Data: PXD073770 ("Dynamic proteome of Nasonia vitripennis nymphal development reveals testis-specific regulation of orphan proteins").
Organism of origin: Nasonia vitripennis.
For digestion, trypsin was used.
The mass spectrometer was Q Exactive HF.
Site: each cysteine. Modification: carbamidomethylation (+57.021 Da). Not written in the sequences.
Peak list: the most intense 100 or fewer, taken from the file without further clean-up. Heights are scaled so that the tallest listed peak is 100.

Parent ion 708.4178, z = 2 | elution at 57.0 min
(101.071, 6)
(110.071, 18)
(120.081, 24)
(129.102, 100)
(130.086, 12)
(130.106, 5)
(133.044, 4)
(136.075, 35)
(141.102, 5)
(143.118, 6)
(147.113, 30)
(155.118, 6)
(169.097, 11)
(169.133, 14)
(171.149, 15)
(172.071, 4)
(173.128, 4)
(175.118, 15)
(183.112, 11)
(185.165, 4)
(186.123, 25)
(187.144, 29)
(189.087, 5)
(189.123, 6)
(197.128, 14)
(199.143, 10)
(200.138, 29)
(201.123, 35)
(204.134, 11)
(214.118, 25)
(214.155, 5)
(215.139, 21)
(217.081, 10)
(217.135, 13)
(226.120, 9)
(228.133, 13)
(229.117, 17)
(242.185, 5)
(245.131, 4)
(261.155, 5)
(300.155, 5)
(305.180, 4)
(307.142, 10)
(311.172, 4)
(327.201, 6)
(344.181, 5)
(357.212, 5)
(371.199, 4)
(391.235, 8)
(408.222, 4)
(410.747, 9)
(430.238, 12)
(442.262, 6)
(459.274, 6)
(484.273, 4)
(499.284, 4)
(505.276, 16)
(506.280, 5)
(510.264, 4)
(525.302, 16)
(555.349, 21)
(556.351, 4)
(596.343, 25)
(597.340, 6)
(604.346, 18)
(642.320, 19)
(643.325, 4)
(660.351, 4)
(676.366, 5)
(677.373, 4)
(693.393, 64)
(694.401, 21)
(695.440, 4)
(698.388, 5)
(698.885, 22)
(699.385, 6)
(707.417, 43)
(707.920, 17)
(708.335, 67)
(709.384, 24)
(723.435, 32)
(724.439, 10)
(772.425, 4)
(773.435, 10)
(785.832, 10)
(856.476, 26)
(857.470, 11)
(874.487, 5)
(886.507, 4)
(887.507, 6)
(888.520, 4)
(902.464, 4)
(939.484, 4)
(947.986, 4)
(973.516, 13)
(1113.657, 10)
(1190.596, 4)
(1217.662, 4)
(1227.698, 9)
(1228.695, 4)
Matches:
- VVKDLPAPPPVNVA (secure)
PTMs: none
Molecular formula: C66H110N16O18
Calculated mass: 1414.8184 Da
Mass error: +1.9 ppm
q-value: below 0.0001
Protein: 40S ribosomal protein S3 (100114225, A0A7M7GAL4)
Protein positions: 229-242
Species: Nasonia vitripennis
Order not shown by the fragments: K3-D4, P6-A7, P10-V11, V13-A14
What each peak is:
m/z 171.149: a2+
m/z 189.123: y2+
m/z 199.143: b2+
m/z 311.172: internal-PVN
m/z 357.212: internal-KDL
m/z 391.235: internal-PPPV
m/z 408.222: internal-PPVN
m/z 410.747: b8++
m/z 442.262: b4+
m/z 459.274: b9++
m/z 499.284: y5+
m/z 505.276: internal-PPPVN
m/z 506.280: internal-PPPVN isotope
m/z 555.349: b5+
m/z 556.351: b5+ isotope
m/z 596.343: y6+
m/z 676.366: y7-NH3+
m/z 677.373: y7-NH3+ isotope
m/z 693.393: y7+
m/z 694.401: y7+ isotope
m/z 695.440: a7+
m/z 723.435: b7+
m/z 724.439: b7+ isotope
m/z 1113.657: b11+
m/z 1217.662: y12+
m/z 1227.698: b12+
m/z 1228.695: b12+ isotope